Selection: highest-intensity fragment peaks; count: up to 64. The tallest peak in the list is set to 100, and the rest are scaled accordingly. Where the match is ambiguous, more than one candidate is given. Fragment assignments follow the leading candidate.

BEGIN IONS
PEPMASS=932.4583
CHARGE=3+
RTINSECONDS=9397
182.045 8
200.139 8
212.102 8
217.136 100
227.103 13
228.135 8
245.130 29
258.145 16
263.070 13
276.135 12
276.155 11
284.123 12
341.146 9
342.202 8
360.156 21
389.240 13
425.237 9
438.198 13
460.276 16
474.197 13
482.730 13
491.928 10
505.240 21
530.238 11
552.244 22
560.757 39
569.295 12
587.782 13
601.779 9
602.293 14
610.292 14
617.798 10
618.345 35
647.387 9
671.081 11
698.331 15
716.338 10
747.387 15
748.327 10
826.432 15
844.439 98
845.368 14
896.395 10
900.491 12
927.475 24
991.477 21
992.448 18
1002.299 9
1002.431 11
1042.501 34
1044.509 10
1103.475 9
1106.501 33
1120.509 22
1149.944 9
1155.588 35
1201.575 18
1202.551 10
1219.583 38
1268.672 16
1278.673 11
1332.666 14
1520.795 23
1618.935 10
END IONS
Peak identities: 276.155 -> y2, 389.240 -> y3, 460.276 -> y4, 618.345 -> y6, 747.387 -> y7, 844.439 -> y8, 991.477 -> y9, 1106.501 -> y10, 1219.583 -> y11, 610.292 -> y11++, 1332.666 -> y12, 245.130 -> b2, 258.145 -> y2-H2O, 826.432 -> y8-H2O, 927.475 -> y9-CH4SO, 1042.501 -> y10-CH4SO, 1155.588 -> y11-CH4SO, 1201.575 -> y11-H2O, 1202.551 -> y11-NH3, 601.779 -> y11-NH3++, 1268.672 -> y12-CH4SO, 217.136 -> a2, 200.139 -> int(QV-CO), 227.103 -> int(PE), 228.135 -> int(QV), 263.070 -> int(DM[Oxidation]), 276.135 -> int(FQ), 284.123 -> int(PEG), 342.202 -> int(IID), 360.156 -> int(PFD), 474.197 -> int(PFDN), 505.240 -> int(FDNK), 569.295 -> int(PEGTAL), 602.293 -> int(PFDNK), 716.338 -> int(PFDNKN)
Assignment: MLPFDNKNEFQVIIDM[Oxidation]PEGTALEK (fairly high, 90%)
Elemental formula: C124H195N29O40S2 | Theoretical neutral mass: 2794.3558 Da | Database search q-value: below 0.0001 | Protein: AcrB/AcrD/AcrF family protein (CT2047, Q8KAV4) | Protein positions: 567-590 | Taxon: Chlorobaculum tepidum | Precursor neutral mass: 2794.353 Da

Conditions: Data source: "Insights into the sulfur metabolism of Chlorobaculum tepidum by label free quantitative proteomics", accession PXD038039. This one is from Chlorobaculum tepidum TLS. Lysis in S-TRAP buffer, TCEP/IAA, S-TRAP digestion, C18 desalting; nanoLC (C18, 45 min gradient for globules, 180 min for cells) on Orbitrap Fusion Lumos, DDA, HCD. Proteins were proteolysed with trypsin. Peptide fragmentation: HCD.